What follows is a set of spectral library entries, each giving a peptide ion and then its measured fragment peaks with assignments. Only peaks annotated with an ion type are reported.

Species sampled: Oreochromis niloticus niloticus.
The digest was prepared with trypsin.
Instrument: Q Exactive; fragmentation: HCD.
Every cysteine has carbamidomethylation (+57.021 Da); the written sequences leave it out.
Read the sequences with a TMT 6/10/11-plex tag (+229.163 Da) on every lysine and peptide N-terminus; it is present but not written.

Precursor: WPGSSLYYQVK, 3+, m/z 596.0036
101.071[4.1] [Q immonium]|136.076[100.0] [Y immonium]|159.092[2.1] [W immonium]|230.170[23.5] [cleaved tag]|292.129[4.7] [int YQ]
376.275[39.6] [y1]|388.254[3.6] [a1]|416.249[17.9] [b1]|475.344[26.5] [y2]|570.323[1.9] [b3]
586.375[8.1] [y3-NH3]|603.402[13.1] [y3]|639.344[2.2] [b4-H2O]|657.356[3.0] [b4]|716.392[3.2] [a5]
726.376[8.3] [b5-H2O]|744.387[16.4] [b5]|766.466[8.8] [y4]|829.476[5.3] [a6]|839.461[2.1] [b6-H2O]
857.471[17.1] [b6]|929.530[2.3] [y5]|992.539[2.5] [a7]|1020.534[7.1] [b7]
How sure: confident

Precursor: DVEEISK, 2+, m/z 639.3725
230.170[100.0] [cleaved tag]|345.198[68.0] [b1]|376.276[38.8] [y1]|416.272[17.0] [a2]|444.266[21.4] [b2]
463.309[42.8] [y2]|545.315[7.6] [a3]|573.310[29.1] [b3]|576.393[24.1] [y3]|630.368[11.9] [precursor-H2O++]
674.357[10.2] [a4]|702.353[51.5] [b4]|705.436[20.5] [y4]|787.442[5.8] [a5]|815.435[23.3] [b5]
834.478[22.9] [y5]|902.470[10.3] [b6]|933.547[20.8] [y6]
How sure: confident

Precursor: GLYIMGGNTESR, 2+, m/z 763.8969
112.088[5.3] [R-NH3 immonium]|136.076[14.2] [Y immonium]|158.093[17.7] [y1-NH3]|175.119[48.4] [y1]|230.171[100.0] [cleaved tag]
245.125[14.8] [y2-NH3]|262.152[63.3] [y2]|287.192[34.9] [b1]|372.282[26.6] [a2]|400.277[25.4] [b2]
535.347[9.8] [a3]|563.340[42.1] [b3]|648.430[5.3] [a4]|676.425[34.0] [b4]|720.327[9.2] [y7]
807.467[18.6] [b5]|851.368[21.5] [y8]|964.451[9.3] [y9]|1127.512[17.7] [y10]|1265.642[5.2] [b10]
How sure: confident

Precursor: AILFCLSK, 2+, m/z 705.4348
120.081[24.8] [F immonium]|133.043[3.7] [C(cam) immonium]|230.170[100.0] [cleaved tag]|273.212[17.2] [a1]|301.207[55.9] [b1]
376.275[31.7] [y1]|386.296[15.6] [a2]|414.291[43.2] [b2]|463.307[20.6] [y2]|499.379[4.2] [a3]
527.375[29.7] [b3]|576.392[10.1] [y3]|674.443[12.5] [b4]|736.422[16.4] [y4]|806.478[4.3] [a5]
834.472[9.6] [b5]|883.490[21.1] [y5]|947.557[6.0] [b6]|996.574[17.8] [y6]|1034.591[3.5] [b7]
1109.657[9.3] [y7]
How sure: confident

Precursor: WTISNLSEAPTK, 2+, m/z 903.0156
230.171[100.0] [cleaved tag]|376.277[28.5] [y1]|388.256[14.3] [a1]|416.251[31.4] [b1]|489.304[7.8] [a2]
517.299[32.1] [b2]|574.378[63.3] [y3]|612.374[4.8] [b3-H2O]|630.384[18.0] [b3]|645.415[30.8] [y4]
717.416[10.7] [b4]|774.459[7.8] [y5]|831.457[16.9] [b5]|861.490[17.9] [y6]|894.011[7.4] [precursor-H2O++]
894.508[11.9] [precursor-NH3++]|944.542[12.2] [b6]|974.574[7.4] [y7]|1031.574[7.5] [b7]|1088.616[7.9] [y8]
1160.617[14.8] [b8]|1175.648[15.5] [y9]|1231.656[16.8] [b9]|1288.735[5.4] [y10]|1389.783[9.4] [y11]
How sure: confident